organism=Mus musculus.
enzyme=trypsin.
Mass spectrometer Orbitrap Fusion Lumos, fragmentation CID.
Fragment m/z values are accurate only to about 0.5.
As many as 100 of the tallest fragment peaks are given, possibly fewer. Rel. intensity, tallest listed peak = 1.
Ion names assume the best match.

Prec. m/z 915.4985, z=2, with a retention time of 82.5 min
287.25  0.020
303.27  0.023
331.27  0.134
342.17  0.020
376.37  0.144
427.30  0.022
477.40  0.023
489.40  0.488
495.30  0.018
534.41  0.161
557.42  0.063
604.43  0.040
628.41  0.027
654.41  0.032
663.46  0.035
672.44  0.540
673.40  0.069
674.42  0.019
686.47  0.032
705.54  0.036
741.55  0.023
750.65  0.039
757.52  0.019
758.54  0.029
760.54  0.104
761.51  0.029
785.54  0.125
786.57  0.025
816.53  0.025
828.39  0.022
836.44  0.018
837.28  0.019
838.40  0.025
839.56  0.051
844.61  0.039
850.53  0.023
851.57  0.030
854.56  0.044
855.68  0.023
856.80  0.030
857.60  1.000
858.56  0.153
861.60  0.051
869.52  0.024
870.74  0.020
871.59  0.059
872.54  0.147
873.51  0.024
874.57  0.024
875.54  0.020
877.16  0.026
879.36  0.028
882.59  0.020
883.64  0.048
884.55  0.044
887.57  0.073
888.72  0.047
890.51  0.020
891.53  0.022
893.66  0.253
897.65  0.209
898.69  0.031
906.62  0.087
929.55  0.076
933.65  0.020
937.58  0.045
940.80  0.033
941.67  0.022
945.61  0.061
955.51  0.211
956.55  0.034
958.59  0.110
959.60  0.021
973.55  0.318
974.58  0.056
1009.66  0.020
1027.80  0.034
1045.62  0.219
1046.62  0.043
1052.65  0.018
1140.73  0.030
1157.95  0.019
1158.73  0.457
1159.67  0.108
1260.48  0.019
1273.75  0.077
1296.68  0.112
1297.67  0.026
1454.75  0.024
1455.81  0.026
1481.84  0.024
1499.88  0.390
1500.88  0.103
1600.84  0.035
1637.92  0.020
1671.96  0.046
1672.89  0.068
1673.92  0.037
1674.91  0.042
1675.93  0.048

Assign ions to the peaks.
376.37 [y1]; 477.40 [y2]; 534.41 [y3]; 663.46 [y4]; 760.54 [y5]; 857.60 [y6]; 958.59 [y7]; 1045.62 [y8]; 1158.73 [y9]; 1273.75 [y10]; 1499.88 [y12]; 331.27 [b1]; 557.42 [b3]; 672.44 [b4]; 785.54 [b5]; 872.54 [b6]; 973.55 [b7]; 1296.68 [b10]; 1454.75 [b12]; 839.56 [y6-H2O]; 1140.73 [y9-H2O]; 1481.84 [y12-H2O]; 654.41 [b4-H2O]; 854.56 [b6-H2O]; 955.51 [b7-H2O]; 1052.65 [b8-H2O]; 303.27 [a1]; 757.52 [a5]; 945.61 [a7]; 906.62 [p-H2O^2+]; 673.40 [b4 isotope]; 761.51 [y5 isotope]; 786.57 [b5 isotope]; 855.68 [b6-H2O isotope]; 858.56 [y6 isotope]; 873.51 [b6 isotope]; 956.55 [b7-H2O isotope]; 959.60 [y7 isotope]; 974.58 [b7 isotope]; 1046.62 [y8 isotope]; 1159.67 [y9 isotope]; 1297.67 [b10 isotope]; 1455.81 [b12 isotope]; 1500.88 [y12 isotope]

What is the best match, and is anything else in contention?
* [TMT6plex]-TPEDISTPPEGTK[TMT6plex]	near certain

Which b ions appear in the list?
b1, b3, b4, b5, b6, b7, b10 and b12.

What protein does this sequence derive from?
Ankyrin-2 (Ank2, Q8C8R3), residues 3739 to 3751.

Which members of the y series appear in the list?
y1, y2, y3, y4, y5, y6, y7, y8, y9, y10 and y12.